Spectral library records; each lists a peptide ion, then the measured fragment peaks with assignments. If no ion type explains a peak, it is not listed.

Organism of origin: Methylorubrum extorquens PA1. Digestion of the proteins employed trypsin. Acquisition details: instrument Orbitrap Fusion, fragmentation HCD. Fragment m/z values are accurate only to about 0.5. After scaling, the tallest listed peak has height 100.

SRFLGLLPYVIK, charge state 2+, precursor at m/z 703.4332
[1146.8, 100.0] b10+; [260.2, 66.6] y2+; [787.7, 65.8] b7+; [442.9, 50.2] b8++;
[1047.7, 46.1] b9+; [524.5, 42.1] b9++; [147.1, 42.0] y1+; [788.7, 37.7] b7+ isotope;
[1259.9, 37.5] b11+; [1048.8, 34.5] b9+ isotope; [619.6, 33.9] y5+; [129.2, 31.4] y1-H2O+;
[1260.9, 16.4] b11+ isotope; [1147.8, 15.1] b10+ isotope; [120.2, 14.4] immonium F; [561.4, 11.9] b5+
Match probability: 99%

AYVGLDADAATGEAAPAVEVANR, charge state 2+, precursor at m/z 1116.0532
[855.6, 100.0] y8+; [926.7, 41.8] y9+; [588.5, 35.6] y5+; [459.3, 34.0] y4+;
[1183.8, 32.8] y12+; [360.2, 27.9] y3+; [1284.7, 25.3] y13+; [1355.8, 24.9] y14+;
[856.6, 21.1] y8+ isotope; [391.2, 19.9] b4+; [997.8, 17.5] y10+; [476.4, 16.5] a5+;
[289.3, 15.7] y2+; [334.2, 15.6] b3+; [687.6, 12.7] y6+; [1107.1, 12.3] parent-H2O++;
[504.4, 10.7] b5+; [1030.6, 10.4] b11-H2O+; [235.1, 10.3] b2+; [805.6, 10.3] b8+;
[1426.9, 10.2] y15+; [175.2, 9.6] y1+; [1126.7, 9.4] y11+; [1048.4, 8.9] b11+;
[619.5, 8.4] b6+; [690.6, 8.3] b7+; [927.5, 7.8] y9+ isotope; [1184.7, 7.7] y12+ isotope;
[947.6, 7.7] b10+; [1285.6, 6.8] y13+ isotope; [1376.8, 6.7] b15+; [1358.7, 6.3] b15-H2O+;
[806.6, 6.0] b8+ isotope; [758.5, 5.9] y7+; [876.6, 5.7] b9+; [1080.8, 5.4] y22++;
[1127.7, 5.4] y11+ isotope
Match probability: 99%

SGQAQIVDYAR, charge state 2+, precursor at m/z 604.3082
[623.5, 100.0] y5+; [736.6, 92.3] y6+; [273.1, 77.4] b3+; [864.6, 73.8] y7+;
[344.2, 40.8] b4+; [524.4, 39.9] y4+; [935.6, 35.2] y8+; [585.4, 34.2] b6+;
[409.2, 33.8] y3+; [136.0, 30.4] immonium Y; [737.5, 23.5] y6+ isotope; [595.5, 22.0] parent-H2O++;
[228.2, 15.7] y2-H2O+; [145.0, 13.9] b2+; [175.1, 13.5] y1+; [847.6, 11.3] y7-NH3+;
[392.3, 11.0] y3-NH3+; [568.4, 10.2] b6-NH3+; [158.1, 9.2] y1-NH3+
Match probability: 99%

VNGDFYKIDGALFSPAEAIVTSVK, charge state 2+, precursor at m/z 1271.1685
[533.4, 100.0] b5+ or y5+; [1014.8, 82.9] y10+; [1248.9, 81.9] y12+; [1361.9, 81.7] y13+;
[923.9, 76.9] y18++; [434.3, 75.9] y4+; [937.6, 67.9] b8+; [1606.0, 62.0] y16+ isotope;
[1605.0, 61.8] y16+; [919.7, 61.1] b8-H2O+; [1440.9, 51.7] b13+; [938.6, 50.7] b8+ isotope;
[948.6, 48.4] b18++; [246.3, 40.2] y2+; [1293.9, 38.5] b12+; [646.6, 37.6] y6+;
[1078.7, 35.0] y20++; [1052.6, 32.0] b9+; [386.2, 30.2] b4+; [1362.9, 28.0] y13+ isotope;
[1718.2, 26.3] y17+
Match probability: 99%